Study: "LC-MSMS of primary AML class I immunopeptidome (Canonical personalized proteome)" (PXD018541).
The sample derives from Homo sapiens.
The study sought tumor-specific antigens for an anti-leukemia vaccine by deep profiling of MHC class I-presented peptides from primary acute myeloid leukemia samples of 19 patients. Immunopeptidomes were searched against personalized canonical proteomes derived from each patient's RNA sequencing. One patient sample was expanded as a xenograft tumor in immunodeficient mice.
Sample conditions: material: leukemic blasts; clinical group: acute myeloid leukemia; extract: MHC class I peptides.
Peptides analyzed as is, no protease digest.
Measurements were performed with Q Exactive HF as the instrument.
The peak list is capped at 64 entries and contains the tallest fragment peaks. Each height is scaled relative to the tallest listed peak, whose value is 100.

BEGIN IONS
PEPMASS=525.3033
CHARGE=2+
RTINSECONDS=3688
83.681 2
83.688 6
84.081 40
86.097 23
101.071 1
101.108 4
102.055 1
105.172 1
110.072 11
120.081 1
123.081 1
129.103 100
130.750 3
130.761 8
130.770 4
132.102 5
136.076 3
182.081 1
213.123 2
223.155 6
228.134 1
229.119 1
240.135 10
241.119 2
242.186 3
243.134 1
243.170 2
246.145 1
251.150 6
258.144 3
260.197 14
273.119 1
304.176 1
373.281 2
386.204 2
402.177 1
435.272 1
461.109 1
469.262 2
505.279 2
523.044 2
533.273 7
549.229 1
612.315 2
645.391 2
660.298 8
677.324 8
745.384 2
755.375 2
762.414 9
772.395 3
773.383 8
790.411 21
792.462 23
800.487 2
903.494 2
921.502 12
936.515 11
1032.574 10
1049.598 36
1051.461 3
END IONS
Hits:
1) KEFGTNIKL (99%)
Modifications: none
Formula: C48H80N12O14
Calculated monoisotopic mass: 1048.5917 Da
Precursor mass error: +0.3 ppm
Intensity explained: 54%
Bonds covered: 6 of 8
Peak assignments:
132.102  y(1)
260.197  y(2)
373.281  y(3)
645.391  y(6)
792.462  y(7)
921.502  y(8)
258.144  b(2)
677.324  b(6)
790.411  b(7)
242.186  y(2)-H2O
243.170  y(2)-NH3
903.494  y(8)-H2O
240.135  b(2)-H2O
241.119  b(2)-NH3
660.298  b(6)-NH3
772.395  b(7)-H2O
773.383  b(7)-NH3
101.108  a(1)
762.414  a(7)
1049.598  p
273.119  internal GTN
386.204  internal GTNI
84.081  imm K-NH3
86.097  imm L/I
102.055  imm E
120.081  imm F